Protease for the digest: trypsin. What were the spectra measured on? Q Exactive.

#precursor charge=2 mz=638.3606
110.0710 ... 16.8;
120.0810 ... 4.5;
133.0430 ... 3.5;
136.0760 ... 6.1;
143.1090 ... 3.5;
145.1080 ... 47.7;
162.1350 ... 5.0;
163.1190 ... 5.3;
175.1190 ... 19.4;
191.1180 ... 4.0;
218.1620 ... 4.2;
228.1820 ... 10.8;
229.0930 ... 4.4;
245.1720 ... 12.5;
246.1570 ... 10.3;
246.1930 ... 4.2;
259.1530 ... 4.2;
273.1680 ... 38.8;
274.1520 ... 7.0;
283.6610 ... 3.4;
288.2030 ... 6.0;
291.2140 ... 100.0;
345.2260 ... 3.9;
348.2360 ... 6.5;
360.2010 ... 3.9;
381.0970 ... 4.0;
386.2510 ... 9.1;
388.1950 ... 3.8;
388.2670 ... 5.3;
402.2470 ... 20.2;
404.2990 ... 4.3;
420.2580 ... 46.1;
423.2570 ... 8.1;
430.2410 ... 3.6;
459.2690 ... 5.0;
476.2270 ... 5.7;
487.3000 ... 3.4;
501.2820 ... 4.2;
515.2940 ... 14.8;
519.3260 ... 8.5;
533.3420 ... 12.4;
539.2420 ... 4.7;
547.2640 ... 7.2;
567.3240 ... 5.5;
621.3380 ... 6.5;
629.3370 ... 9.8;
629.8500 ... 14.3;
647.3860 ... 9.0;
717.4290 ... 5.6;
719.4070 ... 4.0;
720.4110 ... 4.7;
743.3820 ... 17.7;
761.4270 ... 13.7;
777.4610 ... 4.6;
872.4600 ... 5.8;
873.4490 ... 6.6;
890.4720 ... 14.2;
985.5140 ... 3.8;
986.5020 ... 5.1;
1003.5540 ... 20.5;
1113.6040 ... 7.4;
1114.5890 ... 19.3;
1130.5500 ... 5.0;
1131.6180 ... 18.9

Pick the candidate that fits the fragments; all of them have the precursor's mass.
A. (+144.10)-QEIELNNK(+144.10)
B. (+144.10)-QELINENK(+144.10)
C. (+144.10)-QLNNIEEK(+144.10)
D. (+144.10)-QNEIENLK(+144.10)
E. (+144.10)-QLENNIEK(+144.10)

E, which is (+144.10)-QLENNIEK(+144.10). b and y ions that find a matching peak: 6 for A, 6 for B, 7 for C, 7 for D and 13 for E.

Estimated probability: 0.99
Peak labels:
145.11  whole tag
229.09  int NN
245.17  a1
273.17  b1
291.21  y1
386.25  b2
402.25  y2-H2O
420.26  y2
487.30  a3
515.29  b3
533.34  y3
629.34  b4
629.85  parent-NH3²⁺
647.39  y4
743.38  b5
761.43  y5
872.46  y6-H2O
873.45  y6-NH3
890.47  y6
985.51  b7
1003.55  y7